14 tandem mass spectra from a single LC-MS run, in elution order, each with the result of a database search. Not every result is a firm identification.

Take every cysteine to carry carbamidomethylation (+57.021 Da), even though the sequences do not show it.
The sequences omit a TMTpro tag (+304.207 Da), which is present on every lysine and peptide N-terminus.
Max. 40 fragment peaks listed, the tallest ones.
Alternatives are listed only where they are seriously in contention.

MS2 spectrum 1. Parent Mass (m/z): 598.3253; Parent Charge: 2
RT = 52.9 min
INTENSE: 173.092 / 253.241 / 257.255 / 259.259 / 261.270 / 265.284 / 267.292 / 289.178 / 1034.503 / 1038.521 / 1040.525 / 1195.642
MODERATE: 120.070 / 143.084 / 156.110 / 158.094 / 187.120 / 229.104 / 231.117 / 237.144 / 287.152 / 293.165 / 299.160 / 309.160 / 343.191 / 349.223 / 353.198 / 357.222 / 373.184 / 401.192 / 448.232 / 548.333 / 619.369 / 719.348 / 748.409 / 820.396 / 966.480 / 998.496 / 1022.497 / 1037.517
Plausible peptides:
1. ATAAECLR: fairly confident
Mods: only the fixed ones
Intensity explained: 10%
Cleavages seen: 5 of 7
Peaks accounted for:
158.094: y1-17
448.232: y3
548.333: b3
619.369: b4
719.348: y6
748.409: b5
820.396: y7
1195.642: precursor

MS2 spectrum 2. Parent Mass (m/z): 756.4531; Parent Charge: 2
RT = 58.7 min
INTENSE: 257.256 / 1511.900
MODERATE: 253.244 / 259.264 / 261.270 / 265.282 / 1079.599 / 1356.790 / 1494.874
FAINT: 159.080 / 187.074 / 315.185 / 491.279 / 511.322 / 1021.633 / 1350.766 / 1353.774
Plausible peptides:
1. ADAETLRK: tentative
Peaks accounted for:
491.279: b2
511.322: y6^2+
1021.633: y6
1511.900: precursor

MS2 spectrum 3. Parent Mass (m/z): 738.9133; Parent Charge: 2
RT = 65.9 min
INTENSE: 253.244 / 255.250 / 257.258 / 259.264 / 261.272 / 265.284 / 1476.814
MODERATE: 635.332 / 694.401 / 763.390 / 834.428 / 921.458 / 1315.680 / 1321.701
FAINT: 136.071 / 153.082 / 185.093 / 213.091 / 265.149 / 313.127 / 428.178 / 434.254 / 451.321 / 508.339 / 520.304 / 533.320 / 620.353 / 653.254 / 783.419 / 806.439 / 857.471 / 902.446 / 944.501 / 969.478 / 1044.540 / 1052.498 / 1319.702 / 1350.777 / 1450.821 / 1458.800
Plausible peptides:
1. EVSYGEGK: fairly confident
Mods: only the fixed ones
Intensity explained: 20%
Cleavages seen: 6 of 7
Peaks accounted for:
434.254: b1
451.321: y1
508.339: y2
533.320: b2
620.353: b3
694.401: y4
783.419: b4
857.471: y5
944.501: y6
969.478: b6
1476.814: precursor

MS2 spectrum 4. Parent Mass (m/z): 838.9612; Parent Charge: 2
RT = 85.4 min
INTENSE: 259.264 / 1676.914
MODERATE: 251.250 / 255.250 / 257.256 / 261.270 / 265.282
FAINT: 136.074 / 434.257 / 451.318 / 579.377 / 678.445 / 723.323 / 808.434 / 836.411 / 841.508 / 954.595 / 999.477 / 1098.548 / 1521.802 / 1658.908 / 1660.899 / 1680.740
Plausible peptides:
1. ECEIYVQK: fairly confident
Mods: only the fixed ones
Intensity explained: 43%
Cleavages seen: 6 of 7
Peaks accounted for:
136.074: immonium Y
434.257: b1
451.318: y1
579.377: y2
678.445: y3
723.323: b3
836.411: b4
841.508: y4
954.595: y5
999.477: b5
1098.548: b6
1676.914: precursor

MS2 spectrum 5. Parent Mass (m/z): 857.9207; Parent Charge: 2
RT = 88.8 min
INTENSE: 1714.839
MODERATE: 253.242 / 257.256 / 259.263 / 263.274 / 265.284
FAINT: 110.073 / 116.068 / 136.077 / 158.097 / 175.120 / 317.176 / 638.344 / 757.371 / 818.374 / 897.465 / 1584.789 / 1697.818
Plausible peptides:
1. LYGSGDQEAWER: tentative
Peaks accounted for:
136.077: immonium Y
175.120: y1
818.374: y6
897.465: b6
1714.839: precursor

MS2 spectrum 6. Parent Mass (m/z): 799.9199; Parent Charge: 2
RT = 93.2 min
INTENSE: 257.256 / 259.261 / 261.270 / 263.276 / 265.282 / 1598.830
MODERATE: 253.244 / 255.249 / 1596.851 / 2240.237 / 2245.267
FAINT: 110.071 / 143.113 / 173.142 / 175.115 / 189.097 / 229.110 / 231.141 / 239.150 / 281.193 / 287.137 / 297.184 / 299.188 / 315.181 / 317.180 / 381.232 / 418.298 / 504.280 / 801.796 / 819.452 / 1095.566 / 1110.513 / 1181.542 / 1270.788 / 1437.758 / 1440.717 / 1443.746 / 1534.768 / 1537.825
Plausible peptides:
1. IAFGGETDEVTR: fairly confident
Mods: only the fixed ones
Intensity explained: 27%
Cleavages seen: 3 of 11
Peaks accounted for:
418.298: b1
504.280: y4
1095.566: b8
1110.513: y10
1181.542: y11
1598.830: precursor

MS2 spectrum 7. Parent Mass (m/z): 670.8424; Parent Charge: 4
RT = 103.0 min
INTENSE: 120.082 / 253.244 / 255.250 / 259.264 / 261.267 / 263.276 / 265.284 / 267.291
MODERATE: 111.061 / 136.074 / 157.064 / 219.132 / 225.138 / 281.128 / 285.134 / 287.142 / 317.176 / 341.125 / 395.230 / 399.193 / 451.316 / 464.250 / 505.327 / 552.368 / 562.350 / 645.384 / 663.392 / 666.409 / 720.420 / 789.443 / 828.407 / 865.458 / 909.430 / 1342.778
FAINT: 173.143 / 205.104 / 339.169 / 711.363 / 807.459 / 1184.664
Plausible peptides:
1. SLGTGSSSALQNDFESENTK: fairly confident
Mods: only the fixed ones
Intensity explained: 17%
Cleavages seen: 8 of 19
Peaks accounted for:
120.082: immonium F
451.316: y1
505.327: b2
552.368: y2
562.350: b3
645.384: b4-18
663.392: b4
666.409: y3
720.420: b5
789.443: b6-18
807.459: b6
865.458: y5-17

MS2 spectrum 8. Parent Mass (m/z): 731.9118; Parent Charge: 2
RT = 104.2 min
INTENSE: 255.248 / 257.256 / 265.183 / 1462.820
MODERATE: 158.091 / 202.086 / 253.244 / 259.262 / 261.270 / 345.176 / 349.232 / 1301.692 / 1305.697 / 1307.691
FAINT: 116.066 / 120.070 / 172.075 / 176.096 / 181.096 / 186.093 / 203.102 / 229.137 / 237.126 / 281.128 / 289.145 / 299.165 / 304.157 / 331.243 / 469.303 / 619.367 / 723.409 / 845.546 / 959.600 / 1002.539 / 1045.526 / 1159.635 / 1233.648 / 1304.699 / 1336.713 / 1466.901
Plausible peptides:
1. LSNLINAEER: fairly confident
Mods: only the fixed ones
Intensity explained: 31%
Cleavages seen: 5 of 9
Peaks accounted for:
158.091: y1-17
304.157: y2
619.367: b3
723.409: precursor-17^2+
845.546: b5
959.600: b6
1045.526: y9
1462.820: precursor

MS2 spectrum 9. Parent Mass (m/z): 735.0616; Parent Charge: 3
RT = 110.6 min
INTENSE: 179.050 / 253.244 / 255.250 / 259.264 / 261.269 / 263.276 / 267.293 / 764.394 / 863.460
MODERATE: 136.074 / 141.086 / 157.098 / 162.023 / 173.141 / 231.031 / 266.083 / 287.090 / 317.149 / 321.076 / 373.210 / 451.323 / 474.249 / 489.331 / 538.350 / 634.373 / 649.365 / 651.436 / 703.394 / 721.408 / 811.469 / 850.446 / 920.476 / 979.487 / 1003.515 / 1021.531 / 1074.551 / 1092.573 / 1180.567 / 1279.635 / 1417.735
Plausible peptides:
1. ETVSEESNVLCLSK: fairly confident
Mods: only the fixed ones
Intensity explained: 11%
Cleavages seen: 10 of 13
Peaks accounted for:
451.323: y1
538.350: y2
634.373: b3
651.436: y3
703.394: b4-18
721.408: b4
811.469: y4
850.446: b5
979.487: b6
1180.567: b8
1279.635: b9

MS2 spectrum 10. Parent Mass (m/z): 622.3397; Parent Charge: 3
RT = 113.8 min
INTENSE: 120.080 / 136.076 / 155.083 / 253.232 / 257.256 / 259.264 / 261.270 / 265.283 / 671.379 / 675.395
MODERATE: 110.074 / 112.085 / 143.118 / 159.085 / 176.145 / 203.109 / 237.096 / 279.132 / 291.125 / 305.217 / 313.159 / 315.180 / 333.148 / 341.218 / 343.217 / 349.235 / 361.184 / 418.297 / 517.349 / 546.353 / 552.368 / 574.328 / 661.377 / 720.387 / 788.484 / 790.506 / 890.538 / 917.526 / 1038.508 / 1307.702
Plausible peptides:
1. LQELENYPGIQTR: confident
Mods: only the fixed ones
Intensity explained: 29%
Cleavages seen: 7 of 12
Peaks accounted for:
112.085: immonium R-17
136.076: immonium Y
418.297: b1
546.353: b2
574.328: y5
671.379: y6
675.395: b3
788.484: b4
917.526: b5

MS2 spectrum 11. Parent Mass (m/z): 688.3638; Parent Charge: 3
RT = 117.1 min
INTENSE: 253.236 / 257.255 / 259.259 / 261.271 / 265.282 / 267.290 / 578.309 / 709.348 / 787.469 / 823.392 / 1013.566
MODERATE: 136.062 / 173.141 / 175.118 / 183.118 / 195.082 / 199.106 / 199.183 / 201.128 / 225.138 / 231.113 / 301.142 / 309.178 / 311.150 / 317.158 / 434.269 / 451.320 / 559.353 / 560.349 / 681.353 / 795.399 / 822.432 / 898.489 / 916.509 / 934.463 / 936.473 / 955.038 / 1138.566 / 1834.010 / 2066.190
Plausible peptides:
1. ESGMNLNPEVEGTLIR: confident
Mods: only the fixed ones
Intensity explained: 39%
Cleavages seen: 9 of 15
Peaks accounted for:
175.118: y1
559.353: y5
578.309: b3
681.353: a4
709.348: b4
787.469: y7
795.399: a5
823.392: b5
898.489: y8-18
916.509: y8
936.473: b6
1013.566: y9

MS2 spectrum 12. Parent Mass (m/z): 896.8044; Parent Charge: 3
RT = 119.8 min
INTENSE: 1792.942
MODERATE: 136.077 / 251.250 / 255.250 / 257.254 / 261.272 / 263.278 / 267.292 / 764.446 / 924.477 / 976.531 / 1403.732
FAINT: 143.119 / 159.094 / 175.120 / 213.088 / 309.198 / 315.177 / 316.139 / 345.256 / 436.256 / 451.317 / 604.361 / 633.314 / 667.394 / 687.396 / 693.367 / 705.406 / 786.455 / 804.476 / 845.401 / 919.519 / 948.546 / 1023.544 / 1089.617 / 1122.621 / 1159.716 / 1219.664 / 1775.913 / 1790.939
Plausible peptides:
1. EVATVDGLEQGYVVCPSEK: confident
Mods: only the fixed ones
Intensity explained: 23%
Cleavages seen: 12 of 18
Peaks accounted for:
136.077: immonium Y
451.317: y1
604.361: b3
667.394: y3
687.396: b4-18
705.406: b4
764.446: y4
804.476: b5
924.477: y5
976.531: b7
1023.544: y6
1089.617: b8
1122.621: y7
1403.732: b11

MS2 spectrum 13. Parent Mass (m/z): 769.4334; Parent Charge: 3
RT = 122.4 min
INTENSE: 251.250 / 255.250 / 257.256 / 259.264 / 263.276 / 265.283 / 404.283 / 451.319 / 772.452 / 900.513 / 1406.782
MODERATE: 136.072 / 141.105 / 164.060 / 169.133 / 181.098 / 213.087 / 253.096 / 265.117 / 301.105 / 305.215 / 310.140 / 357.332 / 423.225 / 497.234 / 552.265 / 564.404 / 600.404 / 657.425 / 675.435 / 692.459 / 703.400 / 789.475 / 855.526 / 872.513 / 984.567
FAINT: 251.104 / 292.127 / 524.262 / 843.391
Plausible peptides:
1. VPVGDQPPDIEYQIK: confident
Mods: only the fixed ones
Intensity explained: 41%
Cleavages seen: 10 of 14
Peaks accounted for:
305.215: cleaved tag
310.140: internal PPD
404.283: b1
423.225: internal PPDI
451.319: y1
497.234: internal PVGDQ
552.265: internal PPDIE
564.404: y2
600.404: b3
657.425: b4
675.435: y3-17
692.459: y3
772.452: b5
855.526: y4
872.513: a6
900.513: b6
984.567: y5
1406.782: y9

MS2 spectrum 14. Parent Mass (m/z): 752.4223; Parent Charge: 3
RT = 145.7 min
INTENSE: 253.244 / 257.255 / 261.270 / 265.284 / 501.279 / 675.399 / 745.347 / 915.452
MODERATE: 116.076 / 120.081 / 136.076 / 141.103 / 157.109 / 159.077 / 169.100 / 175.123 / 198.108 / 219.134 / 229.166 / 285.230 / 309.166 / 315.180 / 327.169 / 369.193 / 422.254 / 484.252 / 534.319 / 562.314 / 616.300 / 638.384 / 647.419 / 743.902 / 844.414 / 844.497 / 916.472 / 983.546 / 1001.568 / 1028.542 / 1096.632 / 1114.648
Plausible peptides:
1. EQIPAGTLLLAVEDPQTR: confident
Mods: only the fixed ones
Intensity explained: 47%
Cleavages seen: 10 of 17
Peaks accounted for:
157.109: y1-18
159.077: internal GT
484.252: y4-17
501.279: y4
534.319: a2
562.314: b2
616.300: y5
675.399: b3
745.347: y6
844.414: y7
915.452: y8
983.546: b7-18
1001.568: b7
1028.542: y9
1096.632: b8-18
1114.648: b8

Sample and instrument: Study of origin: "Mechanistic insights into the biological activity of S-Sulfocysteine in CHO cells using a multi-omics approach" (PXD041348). Derived from Cricetulus griseus. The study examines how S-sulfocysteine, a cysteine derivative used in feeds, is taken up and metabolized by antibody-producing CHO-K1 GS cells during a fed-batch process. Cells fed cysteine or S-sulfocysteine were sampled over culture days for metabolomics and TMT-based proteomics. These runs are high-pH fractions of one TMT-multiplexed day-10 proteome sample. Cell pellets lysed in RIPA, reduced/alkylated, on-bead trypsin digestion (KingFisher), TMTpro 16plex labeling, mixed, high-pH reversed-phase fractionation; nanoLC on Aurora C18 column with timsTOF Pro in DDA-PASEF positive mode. Experimental condition: run type: fraction series; strain: CHO-K1 GS; material: cells; extract: tryptic peptides, high pH reversed-phase fraction; fraction: fraction 2. The enzyme used for digestion was trypsin. Which instrument? timsTOF Pro.